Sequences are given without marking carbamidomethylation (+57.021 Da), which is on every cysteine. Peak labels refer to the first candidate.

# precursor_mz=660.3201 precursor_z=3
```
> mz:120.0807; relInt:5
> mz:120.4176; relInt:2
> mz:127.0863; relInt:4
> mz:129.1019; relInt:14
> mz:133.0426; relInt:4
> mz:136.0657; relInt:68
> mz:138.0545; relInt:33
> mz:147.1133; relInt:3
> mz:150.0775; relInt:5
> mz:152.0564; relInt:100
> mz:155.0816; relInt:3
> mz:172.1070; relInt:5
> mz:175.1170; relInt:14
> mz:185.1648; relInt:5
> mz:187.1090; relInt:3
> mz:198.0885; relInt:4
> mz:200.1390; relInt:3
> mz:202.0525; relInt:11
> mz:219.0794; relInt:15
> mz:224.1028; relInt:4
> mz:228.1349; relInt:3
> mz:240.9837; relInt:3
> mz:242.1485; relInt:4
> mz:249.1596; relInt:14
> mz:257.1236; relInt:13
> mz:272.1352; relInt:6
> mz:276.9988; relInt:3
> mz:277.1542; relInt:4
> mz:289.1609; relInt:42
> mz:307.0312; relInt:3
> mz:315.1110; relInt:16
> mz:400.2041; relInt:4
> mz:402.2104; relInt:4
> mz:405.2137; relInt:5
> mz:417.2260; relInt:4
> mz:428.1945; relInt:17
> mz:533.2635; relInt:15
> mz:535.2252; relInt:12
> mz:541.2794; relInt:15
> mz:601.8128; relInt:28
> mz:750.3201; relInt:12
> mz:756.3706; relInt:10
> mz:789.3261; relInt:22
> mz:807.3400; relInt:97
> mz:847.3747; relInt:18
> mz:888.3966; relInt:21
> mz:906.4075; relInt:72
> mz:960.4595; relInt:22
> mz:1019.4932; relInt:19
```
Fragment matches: [(807.3400, "y7"), (906.4075, "y8"), (289.1609, "y2"), (960.4595, "b8"), (789.3261, "y7-H2O"), (888.3966, "y8-H2O"), (1019.4932, "y9"), (847.3747, "b7"), (428.1945, "PGCL internal"), (315.1110, "PGC internal"), (541.2794, "PGCLL internal"), (249.1596, "a2"), (175.1170, "y1"), (257.1236, "QQ internal"), (750.3201, "y6"), (535.2252, "y4"), (272.1352, "y2-NH3"), (405.2137, "b3"), (133.0426, "immonium C(cam)"), (127.0863, "PG-CO internal"), (277.1542, "b2"), (242.1485, "LQ internal"), (155.0816, "PG internal")]
Peptide candidates:
1. YLQQPGCLLVGTNMDNR [0.99]
Modifications: only the fixed ones
Calculated mass: 1977.9401 Da
Mass error: -0.8 ppm
Backbone bonds with an ion: 10 of 16
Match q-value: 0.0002
From protein: Glycerol-3-phosphate phosphatase (PGP, A6NDG6)
Position in protein: 187-203
Organism: Homo sapiens
Measured neutral mass: 1977.938 Da

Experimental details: Source organism: Homo sapiens. Experimental condition: material: cancer cell line. Protease for the digest: trypsin. MS used: Q Exactive Plus.